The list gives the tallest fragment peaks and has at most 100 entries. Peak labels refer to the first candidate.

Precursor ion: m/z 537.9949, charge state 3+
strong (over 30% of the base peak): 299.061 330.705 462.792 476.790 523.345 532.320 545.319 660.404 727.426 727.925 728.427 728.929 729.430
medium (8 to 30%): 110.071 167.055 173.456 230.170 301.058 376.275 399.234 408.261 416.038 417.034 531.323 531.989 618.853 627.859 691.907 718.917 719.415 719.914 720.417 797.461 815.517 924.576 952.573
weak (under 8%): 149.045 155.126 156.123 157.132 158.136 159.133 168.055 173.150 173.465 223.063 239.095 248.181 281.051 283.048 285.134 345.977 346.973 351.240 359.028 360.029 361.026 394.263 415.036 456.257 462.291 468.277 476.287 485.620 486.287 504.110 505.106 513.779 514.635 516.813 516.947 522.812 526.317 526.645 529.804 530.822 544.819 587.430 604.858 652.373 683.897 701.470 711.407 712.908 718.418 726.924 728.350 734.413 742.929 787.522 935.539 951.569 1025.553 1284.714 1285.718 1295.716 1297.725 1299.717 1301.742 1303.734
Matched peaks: 532.320 precursor-NH3^3 | 523.345 y(2) | 660.404 y(3) | 476.790 b(4)^2 | 545.319 b(5)^2 | 330.705 y(3)^2 | 376.275 y(1) | 230.170 tag ion | 531.989 precursor-H2O^3 | 952.573 b(4) | 110.071 immonium H | 408.261 b(3)^2 | 815.517 b(3) | 618.853 b(6)^2 | 399.234 y(4)^2 | 797.461 y(4) | 924.576 a(4) | 587.430 b(1) | 351.240 b(2)^2 | 1025.553 y(6) | 935.539 b(4)-NH3 | 787.522 a(3) | 701.470 b(2) | 456.257 y(5)^2 | 468.277 b(4)-NH3^2
Putative peptide: [+229.1629]-K[+229.1629]NNHHFK[+229.1629], probability 0.99
Modifications: a TMT 6/10/11-plex tag on the N-terminus, a TMT 6/10/11-plex tag on K1 and a TMT 6/10/11-plex tag on K7
Elemental formula: C65[13C]12H121N18[15N]3O16
Bond coverage: 6 of 6
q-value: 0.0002
Protein: Gamma-glutamyl hydrolase (GGH, Q92820)
Residues: 281-287
Order not shown by the fragments: none

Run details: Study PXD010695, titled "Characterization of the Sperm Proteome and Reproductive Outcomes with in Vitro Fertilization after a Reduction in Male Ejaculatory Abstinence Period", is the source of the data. Organism(s): Homo sapiens. The sample: material: sperm from semen; clinical group: normal. The digesting enzyme was trypsin. The instrument in this experiment was Orbitrap Fusion; ions were fragmented by HCD.